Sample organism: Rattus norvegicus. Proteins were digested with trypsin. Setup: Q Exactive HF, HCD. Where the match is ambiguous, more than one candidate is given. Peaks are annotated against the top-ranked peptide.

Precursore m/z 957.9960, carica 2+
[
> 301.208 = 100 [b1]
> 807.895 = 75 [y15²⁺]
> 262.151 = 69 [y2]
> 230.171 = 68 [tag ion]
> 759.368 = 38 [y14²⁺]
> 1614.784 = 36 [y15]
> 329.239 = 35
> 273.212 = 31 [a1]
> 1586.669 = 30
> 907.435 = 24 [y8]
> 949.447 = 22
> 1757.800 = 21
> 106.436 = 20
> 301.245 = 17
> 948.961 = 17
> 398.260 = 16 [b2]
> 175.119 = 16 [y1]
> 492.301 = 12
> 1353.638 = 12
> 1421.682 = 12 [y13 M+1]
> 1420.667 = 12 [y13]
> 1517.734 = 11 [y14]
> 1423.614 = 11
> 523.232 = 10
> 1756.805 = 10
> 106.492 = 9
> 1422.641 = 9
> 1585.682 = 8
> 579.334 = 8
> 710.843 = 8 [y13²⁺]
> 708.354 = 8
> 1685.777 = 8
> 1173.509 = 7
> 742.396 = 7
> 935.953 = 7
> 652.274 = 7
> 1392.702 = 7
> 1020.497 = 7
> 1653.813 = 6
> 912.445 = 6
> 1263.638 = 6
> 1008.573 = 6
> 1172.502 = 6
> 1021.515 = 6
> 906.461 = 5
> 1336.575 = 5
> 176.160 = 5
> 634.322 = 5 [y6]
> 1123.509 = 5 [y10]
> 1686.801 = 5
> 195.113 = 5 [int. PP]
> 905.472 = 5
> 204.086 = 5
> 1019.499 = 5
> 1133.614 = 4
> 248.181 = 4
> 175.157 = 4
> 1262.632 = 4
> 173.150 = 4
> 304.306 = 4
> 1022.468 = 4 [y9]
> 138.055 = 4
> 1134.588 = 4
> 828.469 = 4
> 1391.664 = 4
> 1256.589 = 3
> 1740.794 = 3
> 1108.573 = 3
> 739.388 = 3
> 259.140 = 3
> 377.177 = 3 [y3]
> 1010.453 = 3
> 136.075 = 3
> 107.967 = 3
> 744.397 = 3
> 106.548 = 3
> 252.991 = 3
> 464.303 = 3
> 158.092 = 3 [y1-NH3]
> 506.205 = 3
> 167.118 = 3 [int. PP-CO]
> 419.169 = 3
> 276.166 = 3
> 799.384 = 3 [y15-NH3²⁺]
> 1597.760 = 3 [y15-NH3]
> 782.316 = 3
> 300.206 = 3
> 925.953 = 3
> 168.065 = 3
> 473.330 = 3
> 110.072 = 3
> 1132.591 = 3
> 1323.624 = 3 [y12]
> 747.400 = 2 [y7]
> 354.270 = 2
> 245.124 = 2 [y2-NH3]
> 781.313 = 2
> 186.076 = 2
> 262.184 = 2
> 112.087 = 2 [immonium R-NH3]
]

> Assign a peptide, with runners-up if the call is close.
- (+229.16)-APPPSLTDC(+57.02)IGTVDSR (confident, 99%)
Looks chimeric with: (+229.16)-VYSYYNLEESC(+57.02)TR, 2+, precursor 956.95. Ions: y2 = 276.166; b2 = 492.301; y4 = 523.232; b3 = 579.334; y5 = 652.274; b4 = 742.396; y6 = 781.313; b7 = 1132.591